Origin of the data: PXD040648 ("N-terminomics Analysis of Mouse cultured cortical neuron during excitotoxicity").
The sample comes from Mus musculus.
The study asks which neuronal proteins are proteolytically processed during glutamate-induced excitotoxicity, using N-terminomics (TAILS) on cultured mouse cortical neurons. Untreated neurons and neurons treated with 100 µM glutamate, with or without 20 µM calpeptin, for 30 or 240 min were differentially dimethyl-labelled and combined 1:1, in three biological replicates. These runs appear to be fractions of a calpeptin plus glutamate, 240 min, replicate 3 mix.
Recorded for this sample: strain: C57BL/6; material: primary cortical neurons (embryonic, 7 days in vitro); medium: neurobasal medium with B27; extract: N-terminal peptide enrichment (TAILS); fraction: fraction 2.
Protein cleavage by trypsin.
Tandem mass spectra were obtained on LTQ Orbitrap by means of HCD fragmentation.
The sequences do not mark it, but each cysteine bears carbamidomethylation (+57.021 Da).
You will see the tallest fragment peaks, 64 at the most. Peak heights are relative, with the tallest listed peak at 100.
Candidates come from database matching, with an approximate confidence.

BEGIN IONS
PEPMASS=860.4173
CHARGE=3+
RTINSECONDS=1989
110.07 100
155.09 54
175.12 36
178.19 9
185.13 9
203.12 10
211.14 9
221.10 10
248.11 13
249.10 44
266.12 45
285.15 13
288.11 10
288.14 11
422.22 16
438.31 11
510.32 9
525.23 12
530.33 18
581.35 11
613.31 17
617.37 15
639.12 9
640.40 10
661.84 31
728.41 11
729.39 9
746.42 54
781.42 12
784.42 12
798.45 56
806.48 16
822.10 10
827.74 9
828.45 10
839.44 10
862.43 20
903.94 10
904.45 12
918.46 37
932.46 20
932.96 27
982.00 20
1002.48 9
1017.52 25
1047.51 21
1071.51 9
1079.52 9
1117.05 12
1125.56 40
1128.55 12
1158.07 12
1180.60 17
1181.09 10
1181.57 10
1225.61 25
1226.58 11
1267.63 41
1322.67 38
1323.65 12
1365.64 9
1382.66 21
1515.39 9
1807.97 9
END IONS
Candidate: HQGVM(ox)VGMGQK(me2)DSYVGDEAQSK(me2)R
Chance of being right: 50%
Lower-ranked matches: HQGVMVGM(ox)GQK(me2)DSYVGDEAQSK(me2)R (35%)
Same sequence; the site is what is uncertain.
Observed mass: 2578.230 Da
Explained peaks, assuming the first:
175.12: y1
617.37: y5
746.42: y6
918.46: y8
1017.52: y9
1180.60: y10
1267.63: y11
1382.66: y12
862.43: y15++
1079.52: y19++
266.12: b2
422.22: b4
728.41: y6-H2O
729.39: y6-NH3
1365.64: y12-NH3
1047.51: y19-CH4SO++
248.11: b2-H2O
249.10: b2-NH3
285.15: internal QGV
288.14: internal VGM
110.07: H immonium